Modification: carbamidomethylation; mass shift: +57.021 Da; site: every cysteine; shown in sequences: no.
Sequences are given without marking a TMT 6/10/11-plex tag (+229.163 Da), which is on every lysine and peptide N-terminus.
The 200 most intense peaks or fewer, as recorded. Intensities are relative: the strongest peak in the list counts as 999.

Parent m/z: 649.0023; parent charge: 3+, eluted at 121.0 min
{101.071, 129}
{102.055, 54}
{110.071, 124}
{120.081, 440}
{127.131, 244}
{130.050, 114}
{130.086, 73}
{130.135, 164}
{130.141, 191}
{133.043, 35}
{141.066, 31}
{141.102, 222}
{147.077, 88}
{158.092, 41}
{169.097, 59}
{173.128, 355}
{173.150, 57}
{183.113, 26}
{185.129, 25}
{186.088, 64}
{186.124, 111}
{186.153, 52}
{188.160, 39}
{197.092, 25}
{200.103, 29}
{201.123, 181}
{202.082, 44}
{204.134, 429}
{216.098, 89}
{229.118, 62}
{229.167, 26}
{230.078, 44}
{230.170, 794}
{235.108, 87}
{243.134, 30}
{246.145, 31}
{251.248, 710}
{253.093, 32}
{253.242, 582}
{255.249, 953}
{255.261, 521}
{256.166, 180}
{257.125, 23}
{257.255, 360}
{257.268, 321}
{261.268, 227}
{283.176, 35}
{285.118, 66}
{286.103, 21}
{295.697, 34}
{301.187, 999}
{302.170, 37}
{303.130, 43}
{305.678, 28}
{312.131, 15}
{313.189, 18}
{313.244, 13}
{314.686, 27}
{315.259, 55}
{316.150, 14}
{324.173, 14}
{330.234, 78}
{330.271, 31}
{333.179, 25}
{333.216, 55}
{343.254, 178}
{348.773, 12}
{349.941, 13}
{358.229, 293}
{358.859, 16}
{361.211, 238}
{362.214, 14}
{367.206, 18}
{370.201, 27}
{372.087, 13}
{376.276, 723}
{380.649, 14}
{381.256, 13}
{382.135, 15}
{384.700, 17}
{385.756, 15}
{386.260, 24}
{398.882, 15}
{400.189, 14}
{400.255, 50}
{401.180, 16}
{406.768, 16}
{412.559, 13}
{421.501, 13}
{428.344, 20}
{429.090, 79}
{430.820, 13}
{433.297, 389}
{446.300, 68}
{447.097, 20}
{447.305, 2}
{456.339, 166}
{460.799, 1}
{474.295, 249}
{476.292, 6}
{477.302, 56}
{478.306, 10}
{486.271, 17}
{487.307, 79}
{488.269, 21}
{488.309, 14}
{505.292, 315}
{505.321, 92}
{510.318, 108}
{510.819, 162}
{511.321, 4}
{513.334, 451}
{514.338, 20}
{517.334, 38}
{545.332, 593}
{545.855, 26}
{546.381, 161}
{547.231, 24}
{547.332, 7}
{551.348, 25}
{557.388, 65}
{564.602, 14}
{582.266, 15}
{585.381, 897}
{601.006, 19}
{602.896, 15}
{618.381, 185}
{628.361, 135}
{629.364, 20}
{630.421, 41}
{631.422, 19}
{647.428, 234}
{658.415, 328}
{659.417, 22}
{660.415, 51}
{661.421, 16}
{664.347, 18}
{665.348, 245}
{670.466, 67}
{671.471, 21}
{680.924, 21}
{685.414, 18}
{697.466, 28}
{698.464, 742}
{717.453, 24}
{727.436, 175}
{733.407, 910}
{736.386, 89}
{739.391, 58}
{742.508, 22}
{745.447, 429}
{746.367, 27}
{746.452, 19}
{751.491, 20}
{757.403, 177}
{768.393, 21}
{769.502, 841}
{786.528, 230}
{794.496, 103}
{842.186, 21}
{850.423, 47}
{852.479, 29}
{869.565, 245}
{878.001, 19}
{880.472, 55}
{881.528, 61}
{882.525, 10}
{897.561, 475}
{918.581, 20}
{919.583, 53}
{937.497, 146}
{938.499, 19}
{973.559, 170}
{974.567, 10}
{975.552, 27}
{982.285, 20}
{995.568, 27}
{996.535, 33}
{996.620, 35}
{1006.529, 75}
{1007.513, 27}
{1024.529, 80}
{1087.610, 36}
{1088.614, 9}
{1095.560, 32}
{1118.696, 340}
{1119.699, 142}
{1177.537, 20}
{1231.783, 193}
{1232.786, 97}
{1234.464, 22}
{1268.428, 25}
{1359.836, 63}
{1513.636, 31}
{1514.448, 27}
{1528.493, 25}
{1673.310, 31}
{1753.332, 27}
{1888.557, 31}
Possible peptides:
1) QFIDFGSANACEK (firm)
Chemical formula: C80[13C]8H135N19[15N]2O26S
Explained intensity: 23%
Cleavages seen: 12 of 12
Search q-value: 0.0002
From protein: Protein-serine/threonine kinase (A0A3Q2E9Q5)
Location: 35-47
Organism: Cyprinodon variegatus
Observed mass: 1943.985 Da
Annotation: 376.28 (y1), 505.32 (y2), 665.35 (y3), 333.18 (y3²⁺), 736.39 (y4), 850.42 (y5), 358.23 (b1), 505.29 (b2), 618.38 (b3), 733.41 (b4), 880.47 (b5), 937.50 (b6), 1024.53 (b7), 1095.56 (b8), 487.31 (y2-H2O), 324.17 (y3-H2O²⁺), 488.27 (b2-NH3), 330.23 (a1), 477.30 (a2), 852.48 (a5), 996.54 (a7), 101.07 (imm Q), 102.06 (imm E), 120.08 (imm F), 133.04 (imm C(cam)), 230.17 (whole tag), 127.13 (reporter ion), 130.14 (reporter ion), 130.14 (reporter ion), 478.31 (a2 13C), 488.31 (y2-H2O 13C), 938.50 (b6 13C)
Probable co-eluting peptide: MIALSIDNVEDHK (3+, m/z 648.36): 474.30 (b2), 513.33 (y2), 545.33 (b3), 628.36 (y3), 658.42 (b4), 745.45 (b5), 757.40 (y4), 973.56 (b7)

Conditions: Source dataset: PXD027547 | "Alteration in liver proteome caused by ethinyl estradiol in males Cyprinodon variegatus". Organism of origin: Cyprinodon variegatus. Conditions of this sample: run type: fraction series; material: liver; sex: male; TMT mix: 5 ethinyl estradiol 100 ng/L pools and 5 solvent control (DMSO) pools; time: 7 days exposure. Digestion enzyme: trypsin. The data come from LTQ Orbitrap Elite.